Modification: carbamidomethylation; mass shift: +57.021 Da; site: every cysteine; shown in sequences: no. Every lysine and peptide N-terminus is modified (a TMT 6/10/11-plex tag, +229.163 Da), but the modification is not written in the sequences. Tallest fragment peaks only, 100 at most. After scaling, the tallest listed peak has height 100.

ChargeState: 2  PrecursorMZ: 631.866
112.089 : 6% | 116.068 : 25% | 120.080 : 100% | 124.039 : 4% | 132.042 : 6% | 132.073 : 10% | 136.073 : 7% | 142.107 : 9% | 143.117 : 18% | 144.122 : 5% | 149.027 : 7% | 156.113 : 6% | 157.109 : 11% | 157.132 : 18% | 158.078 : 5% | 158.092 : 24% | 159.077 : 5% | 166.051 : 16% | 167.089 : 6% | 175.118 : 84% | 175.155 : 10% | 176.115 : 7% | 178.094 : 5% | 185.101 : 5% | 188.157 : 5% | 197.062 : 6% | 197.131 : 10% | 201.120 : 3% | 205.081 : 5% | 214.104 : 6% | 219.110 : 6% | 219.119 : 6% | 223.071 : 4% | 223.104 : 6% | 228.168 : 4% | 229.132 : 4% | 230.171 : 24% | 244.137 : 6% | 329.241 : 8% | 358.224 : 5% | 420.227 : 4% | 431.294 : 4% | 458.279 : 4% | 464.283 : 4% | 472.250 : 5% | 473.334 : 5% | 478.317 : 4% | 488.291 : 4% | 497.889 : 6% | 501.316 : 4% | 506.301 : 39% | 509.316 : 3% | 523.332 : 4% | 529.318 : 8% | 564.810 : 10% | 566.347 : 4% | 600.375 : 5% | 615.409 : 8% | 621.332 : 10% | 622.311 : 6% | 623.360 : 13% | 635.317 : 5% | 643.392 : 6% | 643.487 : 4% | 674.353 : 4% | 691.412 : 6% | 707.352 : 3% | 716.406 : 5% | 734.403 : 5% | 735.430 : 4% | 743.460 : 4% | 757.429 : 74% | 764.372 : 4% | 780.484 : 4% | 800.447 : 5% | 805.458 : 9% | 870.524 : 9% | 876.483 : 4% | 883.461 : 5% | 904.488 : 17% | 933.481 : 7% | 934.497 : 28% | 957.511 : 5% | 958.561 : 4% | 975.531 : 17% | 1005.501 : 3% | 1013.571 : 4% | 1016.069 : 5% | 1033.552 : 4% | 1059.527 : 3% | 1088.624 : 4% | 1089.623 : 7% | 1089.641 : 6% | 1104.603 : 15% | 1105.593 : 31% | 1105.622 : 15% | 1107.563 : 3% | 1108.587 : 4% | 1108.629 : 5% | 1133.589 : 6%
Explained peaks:
175.12  y1 +R
506.30  y4 +FAL
621.33  y5 +D
805.46  y7 +AL
934.50  y8 +E
329.24  b1 +V
458.28  b2 +E
529.32  b3 +A
757.43  b5 +LD
904.49  b6 +F
975.53  b7 +A
1088.62  b8 +L
157.11  y1-H2O
158.09  y1-NH3
716.41  y6-H2O
957.51  b7-H2O
501.32  a3
623.36  prec-NH3++
120.08  Imm-F
230.17  cleaved tag
Best match: VEALDFALR
Assignment confidence: firm, 99%
Runners-up: none close
Modifications: only the fixed ones | Formula: C55[13C]4H96N13[15N]O16 | Theoretical neutral mass: 1261.7233 Da | Explained intensity: 48% | Backbone bonds with an ion: 8 of 8 | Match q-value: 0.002 | Source protein: Chloroplast oxygen-evolving protein 3 (HaLaN_06397, A0A699Z683) | Protein positions: 170-178 | Residues the ladder does not order: none

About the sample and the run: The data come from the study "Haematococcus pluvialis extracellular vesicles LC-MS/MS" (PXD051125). EVs isolated from culture medium; proteins extracted with an exosome protein kit, reduced with DTT, alkylated with iodoacetamide, trypsin digested, C18 desalted, TMT labelled, HPLC fractionated, LC-MS/MS, MaxQuant. Experimental condition: organism: Haematococcus pluvialis; material: extracellular vesicles from culture medium; treatment: high light (350 µmol/m2/s) and sodium acetate (45 mM) stress; extract: exosome protein extraction kit, tryptic peptides; method: TMT labelling, HPLC fractionation, LC-MS/MS. Proteolytic enzyme: trypsin.